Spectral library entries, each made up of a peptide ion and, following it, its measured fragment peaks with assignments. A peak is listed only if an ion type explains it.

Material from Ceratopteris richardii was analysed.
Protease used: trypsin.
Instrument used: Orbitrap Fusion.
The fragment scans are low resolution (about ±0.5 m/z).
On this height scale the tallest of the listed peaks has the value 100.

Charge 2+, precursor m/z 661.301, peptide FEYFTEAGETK
249.0,21 "a2"
277.2,20 "b2"
569.4,32 "b4-H2O"
587.3,27 "b4"
588.0,43 "y10++"
634.2,54 "y6"
688.4,55 "b5"
1028.5,27 "y9-NH3"
1045.5,100 "y9"
1046.4,41 "y9 M+1"
Estimated confidence: 99%

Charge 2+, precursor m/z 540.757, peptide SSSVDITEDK
262.2,14 "y2 or b3"
343.2,11 "b4-H2O"
391.4,16 "y3"
444.8,58 "y8-H2O++"
492.3,17 "y4"
531.5,100 "prec-H2O++"
720.4,51 "y6"
819.4,30 "b8 or y7"
906.6,17 "y8"
Estimated confidence: 99%